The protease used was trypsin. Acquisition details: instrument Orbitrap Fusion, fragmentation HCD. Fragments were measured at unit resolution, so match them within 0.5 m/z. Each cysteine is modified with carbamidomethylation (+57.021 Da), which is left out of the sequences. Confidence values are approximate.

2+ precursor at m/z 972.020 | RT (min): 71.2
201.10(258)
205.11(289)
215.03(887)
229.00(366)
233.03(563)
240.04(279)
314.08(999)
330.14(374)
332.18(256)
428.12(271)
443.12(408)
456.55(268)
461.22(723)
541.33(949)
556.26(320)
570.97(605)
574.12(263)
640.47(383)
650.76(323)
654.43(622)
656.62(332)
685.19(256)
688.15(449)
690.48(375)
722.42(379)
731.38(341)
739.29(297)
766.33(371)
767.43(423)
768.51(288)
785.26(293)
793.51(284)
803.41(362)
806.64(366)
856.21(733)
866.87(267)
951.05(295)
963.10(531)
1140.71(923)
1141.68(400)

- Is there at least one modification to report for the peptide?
  None to report.

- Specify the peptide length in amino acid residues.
  The peptide is 16 residues long.

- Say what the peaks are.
  541.33 [y4]; 654.43 [y5 +I]; 767.43 [y6 +L]; 1140.71 [y9 +PYI]; 570.97 [y9++]; 806.64 [y13++]; 856.21 [y14++ +V]; 233.03 [b2 +MT]; 332.18 [b3 +V]; 461.22 [b4 +E]; 574.12 [b5 +L]; 803.41 [b7 +ND]; 215.03 [b2-H2O]; 314.08 [b3-H2O]; 443.12 [b4-H2O]; 556.26 [b5-H2O]; 785.26 [b7-H2O]; 205.11 [a2]; 963.10 [p-H2O++]; 1141.68 [y9 iso1]

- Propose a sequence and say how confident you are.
  MTVELNDPYILIHEKK 0.99

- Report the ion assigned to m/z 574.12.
  What appears at m/z 574.12 is b5, namely the first 5 residues (MTVEL), charge 1+.

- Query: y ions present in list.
  y4, y5, y6, y9, y13 and y14.